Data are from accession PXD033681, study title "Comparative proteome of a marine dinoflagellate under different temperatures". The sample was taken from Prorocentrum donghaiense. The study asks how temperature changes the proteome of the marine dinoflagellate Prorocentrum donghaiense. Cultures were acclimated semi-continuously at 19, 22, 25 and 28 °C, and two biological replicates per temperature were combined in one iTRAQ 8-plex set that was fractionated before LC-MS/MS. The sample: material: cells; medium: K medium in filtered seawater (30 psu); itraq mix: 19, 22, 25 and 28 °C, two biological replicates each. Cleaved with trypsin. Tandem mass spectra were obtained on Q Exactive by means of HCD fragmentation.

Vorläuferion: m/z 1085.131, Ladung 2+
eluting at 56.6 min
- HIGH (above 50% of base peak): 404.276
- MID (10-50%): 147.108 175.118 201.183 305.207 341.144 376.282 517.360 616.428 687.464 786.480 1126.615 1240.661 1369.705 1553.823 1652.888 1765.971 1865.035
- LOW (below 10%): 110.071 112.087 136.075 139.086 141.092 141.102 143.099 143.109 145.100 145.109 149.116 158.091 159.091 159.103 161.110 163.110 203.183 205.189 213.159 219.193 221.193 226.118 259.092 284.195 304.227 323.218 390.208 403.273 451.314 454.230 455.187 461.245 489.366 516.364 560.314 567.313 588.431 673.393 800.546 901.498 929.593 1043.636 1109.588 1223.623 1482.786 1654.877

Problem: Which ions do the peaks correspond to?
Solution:
175.118 → y1
390.208 → y3
461.245 → y4
560.314 → y5
673.393 → y6
786.480 → y7
901.498 → y8
1126.615 → y10
1240.661 → y11
1369.705 → y12
1482.786 → y13
1553.823 → y14
1652.888 → y15
1765.971 → y16
404.276 → b1
517.360 → b2
616.428 → b3
687.464 → b4
800.546 → b5
929.593 → b6
1043.636 → b7
158.091 → y1-17
1109.588 → y10-17
1223.623 → y11-17
376.282 → a1
489.366 → a2
588.431 → a3
213.159 → internal IV
226.118 → internal PQ
284.195 → internal IVA
341.144 → internal ENP
454.230 → internal IENP
455.187 → internal NPQD
567.313 → internal PQDII
112.087 → immonium R-17

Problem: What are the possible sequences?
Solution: (+304.21)-VIVAIENPQDIIVASQR
Est. probability: 99%

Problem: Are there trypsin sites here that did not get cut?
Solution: The peptide contains none.

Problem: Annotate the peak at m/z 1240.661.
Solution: The peak at m/z 1240.661 is y11: the last 11 residues (NPQDIIVASQR), charge 1+.

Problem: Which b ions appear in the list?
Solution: b1, b2, b3, b4, b5, b6 and b7.

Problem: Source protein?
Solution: 40S ribosomal protein SA (PCOR1329_LOCUS17109, A0ABN9R2S4, Prorocentrum cordatum), residues 557 to 573; the same sequence is also encoded elsewhere (other genes: 3).